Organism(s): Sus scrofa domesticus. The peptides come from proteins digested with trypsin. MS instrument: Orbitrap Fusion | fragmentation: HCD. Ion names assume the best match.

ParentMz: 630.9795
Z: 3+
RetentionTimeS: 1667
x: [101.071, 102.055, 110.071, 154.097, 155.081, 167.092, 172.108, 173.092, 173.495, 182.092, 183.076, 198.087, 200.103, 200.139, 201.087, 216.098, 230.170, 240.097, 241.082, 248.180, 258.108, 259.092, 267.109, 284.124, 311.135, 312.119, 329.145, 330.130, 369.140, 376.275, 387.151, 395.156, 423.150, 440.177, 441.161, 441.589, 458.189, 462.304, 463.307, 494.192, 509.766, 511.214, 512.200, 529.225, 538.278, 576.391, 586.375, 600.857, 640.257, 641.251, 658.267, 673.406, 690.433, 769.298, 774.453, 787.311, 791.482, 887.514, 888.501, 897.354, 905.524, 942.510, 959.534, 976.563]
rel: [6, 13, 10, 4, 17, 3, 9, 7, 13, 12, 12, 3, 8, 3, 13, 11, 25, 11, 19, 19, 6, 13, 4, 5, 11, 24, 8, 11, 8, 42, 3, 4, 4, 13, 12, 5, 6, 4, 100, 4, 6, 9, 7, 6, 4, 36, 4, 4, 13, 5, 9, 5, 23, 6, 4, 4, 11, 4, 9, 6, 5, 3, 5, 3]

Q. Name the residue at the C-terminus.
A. Lysine (K)

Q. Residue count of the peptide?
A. Peptide length = 15 residues.

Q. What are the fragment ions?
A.
| m/z | ion |
|---|---|
| 376.275 | y1 +K(tmt) |
| 463.307 | y2 +S |
| 576.391 | y3 +L |
| 690.433 | y4 +N |
| 791.482 | y5 +T |
| 905.524 | y6 +N |
| 976.563 | y7 +A |
| 200.103 | b2 +QA |
| 329.145 | b3 +E |
| 458.189 | b4 +E |
| 529.225 | b5 +A |
| 658.267 | b6 +E |
| 787.311 | b7 +E |
| 673.406 | y4-17 |
| 774.453 | y5-17 |
| 887.514 | y6-18 |
| 888.501 | y6-17 |
| 959.534 | y7-17 |
| 182.092 | b2-18 |
| 183.076 | b2-17 |
| 311.135 | b3-18 |
| 312.119 | b3-17 |
| 440.177 | b4-18 |
| 441.161 | b4-17 |
| 511.214 | b5-18 |
| 512.200 | b5-17 |
| 640.257 | b6-18 |
| 769.298 | b7-18 |
| 897.354 | b8-18 |
| 101.071 | a1 |
| 172.108 | a2 |
| 173.092 | int. AE-28 |
| 198.087 | int. NT-18 |
| 201.087 | int. AE |
| 216.098 | int. NT |
| 240.097 | int. EQ-18 |
| 241.082 | int. EE-18 |
| 258.108 | int. EQ |
| 259.092 | int. EE |
| 330.130 | int. AEE |
| 369.140 | int. EEQ-18 |
| 387.151 | int. EEQ |
| 102.055 | immonium E |
| 230.170 | cleaved tag |

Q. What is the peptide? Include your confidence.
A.
* QAEEAEEQANTNLSK(tmt) (confidence 99%)

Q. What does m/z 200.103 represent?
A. For m/z 200.103, the assignment is b2: the first 2 residues (QA), charge 1+.

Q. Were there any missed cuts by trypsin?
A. No missed cleavages.

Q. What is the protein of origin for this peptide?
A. Myosin-7 (MYH7, P79293), residues 1881 to 1895; the same sequence is also encoded elsewhere (other genes: 21).

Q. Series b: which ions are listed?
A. b2, b3, b4, b5, b6 and b7.